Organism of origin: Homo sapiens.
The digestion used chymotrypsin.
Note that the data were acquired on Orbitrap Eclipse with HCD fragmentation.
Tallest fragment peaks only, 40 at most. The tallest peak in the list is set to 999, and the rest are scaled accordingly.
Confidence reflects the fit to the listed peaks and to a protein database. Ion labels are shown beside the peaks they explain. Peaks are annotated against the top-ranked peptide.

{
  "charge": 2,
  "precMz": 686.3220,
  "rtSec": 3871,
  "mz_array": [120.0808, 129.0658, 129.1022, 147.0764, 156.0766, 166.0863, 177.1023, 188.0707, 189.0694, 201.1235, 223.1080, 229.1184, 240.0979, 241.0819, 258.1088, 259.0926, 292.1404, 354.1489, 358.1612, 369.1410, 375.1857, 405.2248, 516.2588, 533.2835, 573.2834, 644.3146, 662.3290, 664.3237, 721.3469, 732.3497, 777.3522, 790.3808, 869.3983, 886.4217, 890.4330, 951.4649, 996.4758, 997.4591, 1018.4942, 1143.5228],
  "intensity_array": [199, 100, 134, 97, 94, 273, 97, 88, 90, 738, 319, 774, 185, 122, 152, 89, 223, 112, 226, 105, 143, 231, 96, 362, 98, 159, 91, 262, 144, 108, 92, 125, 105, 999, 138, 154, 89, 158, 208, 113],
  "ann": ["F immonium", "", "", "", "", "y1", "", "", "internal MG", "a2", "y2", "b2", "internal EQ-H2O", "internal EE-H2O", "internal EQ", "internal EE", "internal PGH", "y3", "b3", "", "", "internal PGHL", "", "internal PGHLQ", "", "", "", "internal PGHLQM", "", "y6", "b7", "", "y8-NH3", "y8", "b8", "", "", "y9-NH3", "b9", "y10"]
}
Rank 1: VEEQPGHLQMGF
Confidence: high
Lower-ranked matches: none
PTMs: none
Elemental formula: C60H90N16O19S
Matched intensity: 78%
Backbone bonds with an ion: 9 of 11
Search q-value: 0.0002
Species: Homo sapiens
Measured neutral mass: 1370.629 Da